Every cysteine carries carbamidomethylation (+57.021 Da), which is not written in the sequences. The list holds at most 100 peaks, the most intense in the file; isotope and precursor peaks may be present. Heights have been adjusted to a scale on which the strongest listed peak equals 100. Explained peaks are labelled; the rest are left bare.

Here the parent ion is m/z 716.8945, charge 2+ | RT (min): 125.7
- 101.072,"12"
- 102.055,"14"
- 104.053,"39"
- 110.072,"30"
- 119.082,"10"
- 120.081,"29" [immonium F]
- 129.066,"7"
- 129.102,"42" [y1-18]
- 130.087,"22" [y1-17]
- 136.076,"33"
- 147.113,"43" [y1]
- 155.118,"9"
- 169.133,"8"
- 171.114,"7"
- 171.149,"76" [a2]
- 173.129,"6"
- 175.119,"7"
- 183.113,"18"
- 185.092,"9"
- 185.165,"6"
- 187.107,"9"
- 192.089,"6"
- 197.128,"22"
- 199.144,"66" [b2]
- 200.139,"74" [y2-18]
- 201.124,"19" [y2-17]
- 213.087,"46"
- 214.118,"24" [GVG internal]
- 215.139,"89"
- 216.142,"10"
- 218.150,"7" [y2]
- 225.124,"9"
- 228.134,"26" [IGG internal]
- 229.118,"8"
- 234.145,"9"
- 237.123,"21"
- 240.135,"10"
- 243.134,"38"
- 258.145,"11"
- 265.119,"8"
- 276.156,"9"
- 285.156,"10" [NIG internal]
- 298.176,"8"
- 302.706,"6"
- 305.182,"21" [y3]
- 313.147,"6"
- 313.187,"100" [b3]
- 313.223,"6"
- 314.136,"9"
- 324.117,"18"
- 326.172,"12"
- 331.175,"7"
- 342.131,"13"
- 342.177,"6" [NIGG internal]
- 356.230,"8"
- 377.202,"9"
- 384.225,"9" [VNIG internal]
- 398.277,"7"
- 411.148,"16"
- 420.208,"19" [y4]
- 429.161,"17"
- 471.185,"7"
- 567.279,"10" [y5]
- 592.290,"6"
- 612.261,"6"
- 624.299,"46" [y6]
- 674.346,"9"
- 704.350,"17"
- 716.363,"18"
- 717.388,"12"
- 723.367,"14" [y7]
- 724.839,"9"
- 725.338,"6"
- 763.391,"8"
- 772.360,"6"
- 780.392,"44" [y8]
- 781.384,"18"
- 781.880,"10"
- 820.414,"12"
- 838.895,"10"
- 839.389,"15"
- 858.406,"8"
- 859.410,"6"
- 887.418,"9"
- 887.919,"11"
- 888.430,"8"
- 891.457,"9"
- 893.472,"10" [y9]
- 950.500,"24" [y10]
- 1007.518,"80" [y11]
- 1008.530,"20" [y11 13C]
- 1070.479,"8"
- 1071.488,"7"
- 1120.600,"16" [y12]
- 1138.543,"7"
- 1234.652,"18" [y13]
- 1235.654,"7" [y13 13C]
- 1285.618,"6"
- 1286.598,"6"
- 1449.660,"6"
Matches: {"VVNIGGLGVGFDSAK": "99%"}
Elemental formula: C64H105N17O20
Mass error: +1.6 ppm
Intensity explained: 49%
Bond coverage: 13 of 14
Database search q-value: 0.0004
Source protein: UDP-glucuronosyltransferase (ugt-62, Q21603)
Protein's organism: Caenorhabditis elegans
Observed mass: 1431.774 Da

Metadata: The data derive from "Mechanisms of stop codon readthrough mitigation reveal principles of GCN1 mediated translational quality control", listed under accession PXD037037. The study's record names Caenorhabditis elegans and Homo sapiens. For digestion, trypsin was used. Instrument: Q Exactive HF (fragmentation by HCD).